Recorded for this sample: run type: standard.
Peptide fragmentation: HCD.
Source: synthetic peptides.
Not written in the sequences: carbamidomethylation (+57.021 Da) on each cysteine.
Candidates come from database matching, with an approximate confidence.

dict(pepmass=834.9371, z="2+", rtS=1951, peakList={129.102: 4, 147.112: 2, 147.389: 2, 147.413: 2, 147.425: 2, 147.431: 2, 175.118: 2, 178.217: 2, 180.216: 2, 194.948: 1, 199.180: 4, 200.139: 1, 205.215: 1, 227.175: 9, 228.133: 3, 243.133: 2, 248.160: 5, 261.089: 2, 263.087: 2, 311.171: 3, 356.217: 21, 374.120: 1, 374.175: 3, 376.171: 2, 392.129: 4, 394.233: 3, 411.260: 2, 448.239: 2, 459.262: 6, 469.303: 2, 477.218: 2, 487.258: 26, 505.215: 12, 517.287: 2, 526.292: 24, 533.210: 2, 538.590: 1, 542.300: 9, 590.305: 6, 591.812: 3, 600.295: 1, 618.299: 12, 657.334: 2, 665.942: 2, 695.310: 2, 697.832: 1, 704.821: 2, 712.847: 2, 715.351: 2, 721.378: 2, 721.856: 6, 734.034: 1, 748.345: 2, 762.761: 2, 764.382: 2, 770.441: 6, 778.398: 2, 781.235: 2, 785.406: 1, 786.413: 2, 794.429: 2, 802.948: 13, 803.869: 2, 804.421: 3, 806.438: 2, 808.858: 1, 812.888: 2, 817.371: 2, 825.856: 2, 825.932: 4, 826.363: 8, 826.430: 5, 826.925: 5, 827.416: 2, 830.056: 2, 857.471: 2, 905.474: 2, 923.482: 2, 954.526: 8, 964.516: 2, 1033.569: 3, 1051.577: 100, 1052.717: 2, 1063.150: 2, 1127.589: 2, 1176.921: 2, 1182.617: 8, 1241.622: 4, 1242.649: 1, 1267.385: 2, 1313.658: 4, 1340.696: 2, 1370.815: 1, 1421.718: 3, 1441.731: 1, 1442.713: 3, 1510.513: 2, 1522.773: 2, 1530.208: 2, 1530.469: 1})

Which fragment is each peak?
m/z 129.102: y1-H2O
m/z 147.112: y1
m/z 199.180: a2
m/z 200.139: internal KA
m/z 227.175: b2
m/z 243.133: internal IE
m/z 248.160: y2
m/z 261.089: internal EM
m/z 263.087: internal MM
m/z 356.217: b3
m/z 374.120: internal EMM-H2O
m/z 374.175: internal IEM
m/z 392.129: internal EMM
m/z 448.239: y4
m/z 459.262: a4
m/z 487.258: b4
m/z 505.215: internal IEMM
m/z 517.287: y10-H2O 2+
m/z 526.292: y10 2+
m/z 590.305: a5
m/z 591.812: y11 2+
m/z 618.299: b5
m/z 657.334: y12 2+
m/z 712.847: y13-H2O 2+
m/z 715.351: b6
m/z 721.856: y13 2+
m/z 770.441: y7
m/z 778.398: y14 2+
m/z 825.932: parent-H2O 2+
m/z 826.430: parent-NH3 2+
m/z 826.925: parent-NH3 2+ isotope
m/z 857.471: y8
m/z 954.526: y9
m/z 1033.569: y10-H2O
m/z 1051.577: y10
m/z 1182.617: y11
m/z 1313.658: y12
m/z 1421.718: b13
m/z 1442.713: y13
m/z 1522.773: b14

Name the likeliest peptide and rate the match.
1. IIEMMPPSPPKAETK, confident, 99%

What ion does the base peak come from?
m/z 1051.577 = y10; the last 10 residues (PPSPPKAETK), charge 1+.